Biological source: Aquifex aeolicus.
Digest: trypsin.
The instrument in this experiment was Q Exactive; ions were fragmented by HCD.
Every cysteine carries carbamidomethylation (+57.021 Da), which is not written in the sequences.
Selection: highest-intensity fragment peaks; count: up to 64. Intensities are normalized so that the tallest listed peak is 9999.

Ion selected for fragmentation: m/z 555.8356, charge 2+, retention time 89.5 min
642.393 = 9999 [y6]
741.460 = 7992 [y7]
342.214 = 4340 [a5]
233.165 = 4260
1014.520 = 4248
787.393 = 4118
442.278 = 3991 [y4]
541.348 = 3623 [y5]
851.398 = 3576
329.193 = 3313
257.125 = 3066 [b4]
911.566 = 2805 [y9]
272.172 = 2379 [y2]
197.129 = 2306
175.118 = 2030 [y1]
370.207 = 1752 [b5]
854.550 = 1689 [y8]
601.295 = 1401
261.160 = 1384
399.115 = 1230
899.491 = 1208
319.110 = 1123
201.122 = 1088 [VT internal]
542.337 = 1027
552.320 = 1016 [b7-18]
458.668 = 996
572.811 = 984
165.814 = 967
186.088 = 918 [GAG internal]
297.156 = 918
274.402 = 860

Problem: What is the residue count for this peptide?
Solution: It has 12 residues.

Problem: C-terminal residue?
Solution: R (arginine).

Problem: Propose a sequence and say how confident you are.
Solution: AGAGLVTVGIPR [very high, 99%]

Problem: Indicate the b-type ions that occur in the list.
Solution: b4 and b5.

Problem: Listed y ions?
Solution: y1, y2, y4, y5, y6, y7, y8 and y9.